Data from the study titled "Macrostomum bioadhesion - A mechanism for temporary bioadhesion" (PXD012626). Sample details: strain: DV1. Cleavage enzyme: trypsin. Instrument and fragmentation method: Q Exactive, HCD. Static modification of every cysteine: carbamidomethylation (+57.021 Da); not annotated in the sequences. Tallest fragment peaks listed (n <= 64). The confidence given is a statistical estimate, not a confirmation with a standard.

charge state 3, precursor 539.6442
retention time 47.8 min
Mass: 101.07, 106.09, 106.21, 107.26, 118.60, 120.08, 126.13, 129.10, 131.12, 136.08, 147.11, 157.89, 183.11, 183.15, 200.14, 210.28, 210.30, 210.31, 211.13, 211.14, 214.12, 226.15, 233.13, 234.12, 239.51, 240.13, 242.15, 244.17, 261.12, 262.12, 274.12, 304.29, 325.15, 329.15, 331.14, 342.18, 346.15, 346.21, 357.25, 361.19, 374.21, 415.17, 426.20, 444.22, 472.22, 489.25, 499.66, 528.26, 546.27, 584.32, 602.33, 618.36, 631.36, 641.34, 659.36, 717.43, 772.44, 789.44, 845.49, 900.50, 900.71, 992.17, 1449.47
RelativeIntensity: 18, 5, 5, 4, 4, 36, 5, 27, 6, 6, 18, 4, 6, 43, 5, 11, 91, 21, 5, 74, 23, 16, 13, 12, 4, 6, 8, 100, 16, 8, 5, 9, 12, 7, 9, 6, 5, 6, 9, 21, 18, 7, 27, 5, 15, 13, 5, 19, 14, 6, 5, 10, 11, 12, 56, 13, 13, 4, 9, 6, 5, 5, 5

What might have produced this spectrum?
KGCLSLLQVNFIPK (confident)

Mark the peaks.
immonium Q = 101.07, immonium F = 120.08, y1-H2O = 129.10, y1 = 147.11, y2-H2O = 226.15, y2 = 244.17, GCL internal = 331.14, QVN internal = 342.18, b3 = 346.15, y3 = 357.25, VNF internal = 361.19, QVNF internal = 489.25, b5-H2O = 528.26, b5 = 546.27, y5 = 618.36, a6 = 631.36, b6-H2O = 641.34, b6 = 659.36, y6 = 717.43, b7 = 772.44, y7 = 845.49, b8 = 900.50